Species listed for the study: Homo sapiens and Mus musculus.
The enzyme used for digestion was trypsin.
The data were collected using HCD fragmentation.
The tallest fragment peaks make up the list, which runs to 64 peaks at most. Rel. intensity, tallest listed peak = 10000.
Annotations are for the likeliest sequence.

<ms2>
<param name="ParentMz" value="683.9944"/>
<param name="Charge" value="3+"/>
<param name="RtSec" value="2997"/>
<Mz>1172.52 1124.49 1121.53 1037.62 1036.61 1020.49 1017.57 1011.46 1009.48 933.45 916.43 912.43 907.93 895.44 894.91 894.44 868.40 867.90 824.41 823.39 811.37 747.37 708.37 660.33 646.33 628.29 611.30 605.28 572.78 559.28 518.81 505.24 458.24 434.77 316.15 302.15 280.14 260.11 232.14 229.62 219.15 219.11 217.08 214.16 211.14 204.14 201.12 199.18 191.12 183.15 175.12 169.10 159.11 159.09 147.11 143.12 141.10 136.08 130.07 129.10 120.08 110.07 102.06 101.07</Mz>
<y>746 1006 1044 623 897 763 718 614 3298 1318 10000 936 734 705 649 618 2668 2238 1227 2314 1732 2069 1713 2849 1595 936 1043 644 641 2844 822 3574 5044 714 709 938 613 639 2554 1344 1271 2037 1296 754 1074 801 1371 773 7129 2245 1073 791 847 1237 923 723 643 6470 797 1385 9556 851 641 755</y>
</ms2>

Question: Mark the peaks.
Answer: 916.43 -> y15²⁺, 120.08 -> imm(F), 191.12 -> a2, 136.08 -> imm(Y), 458.24 -> y4, 660.33 -> y6, 559.28 -> y5, 232.14 -> y2, 823.39 -> y7, 183.15 -> internal PL-CO, 867.90 -> y14²⁺, 219.11 -> b2, 811.37 -> y13²⁺, 708.37 -> internal PLERPD, 229.62 -> y4²⁺, 159.09 -> imm(W), 211.14 -> internal PL, 175.12 -> y1, 605.28 -> b10-H2O²⁺, 102.06 -> imm(E), 280.14 -> y5²⁺

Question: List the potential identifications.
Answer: AFPLERPDWDYTTPEGR, 99%

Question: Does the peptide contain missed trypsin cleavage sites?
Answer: Count: 0.